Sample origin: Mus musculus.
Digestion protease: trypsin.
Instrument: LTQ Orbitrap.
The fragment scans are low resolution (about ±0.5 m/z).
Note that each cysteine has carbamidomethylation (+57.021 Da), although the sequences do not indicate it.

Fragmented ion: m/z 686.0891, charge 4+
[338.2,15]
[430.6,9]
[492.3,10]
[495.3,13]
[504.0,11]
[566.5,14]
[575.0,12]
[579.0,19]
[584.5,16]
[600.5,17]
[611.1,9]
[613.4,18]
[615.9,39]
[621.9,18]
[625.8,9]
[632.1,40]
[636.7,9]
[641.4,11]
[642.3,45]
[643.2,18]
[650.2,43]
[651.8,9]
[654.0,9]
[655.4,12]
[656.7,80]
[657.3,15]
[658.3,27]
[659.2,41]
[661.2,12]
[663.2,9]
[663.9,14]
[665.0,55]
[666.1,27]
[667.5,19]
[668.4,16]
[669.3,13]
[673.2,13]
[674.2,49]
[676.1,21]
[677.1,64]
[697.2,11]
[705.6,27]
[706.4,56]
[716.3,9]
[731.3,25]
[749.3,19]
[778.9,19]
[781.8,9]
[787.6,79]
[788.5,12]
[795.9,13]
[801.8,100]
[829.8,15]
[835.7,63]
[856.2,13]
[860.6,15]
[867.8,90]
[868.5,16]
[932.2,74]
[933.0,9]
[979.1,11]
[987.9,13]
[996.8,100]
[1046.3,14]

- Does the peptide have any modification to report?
  Yes, record a heavy SILAC label on K20 and a heavy SILAC label on R24.

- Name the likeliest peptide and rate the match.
  VHTPSGAVEECYVSELDSDK[+6.0201]HTIR[+6.0201] - 99%

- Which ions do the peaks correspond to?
  338.2 = b3, 492.3 = y8++, 504.0 = b5-H2O or b10++, 579.0 = b6 or y14+++, 632.1 = b7-H2O, 650.2 = b7, 656.7 = y11++ or b12-H2O++, 665.0 = y16+++, 706.4 = y12++, 749.3 = b8, 787.6 = y13++, 835.7 = y22+++, 867.8 = y14++, 868.5 = y7, 932.2 = y15++, 996.8 = y16++, 1046.3 = y17++

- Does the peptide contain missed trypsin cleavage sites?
  None.

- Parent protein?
  Filamin-C (Flnc, Q8VHX6), residues 2445 to 2468.

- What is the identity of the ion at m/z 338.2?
  At m/z 338.2 the ion is b3, which denotes the first 3 residues (VHT), charge 1+.

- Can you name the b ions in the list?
  b3, b7 and b8.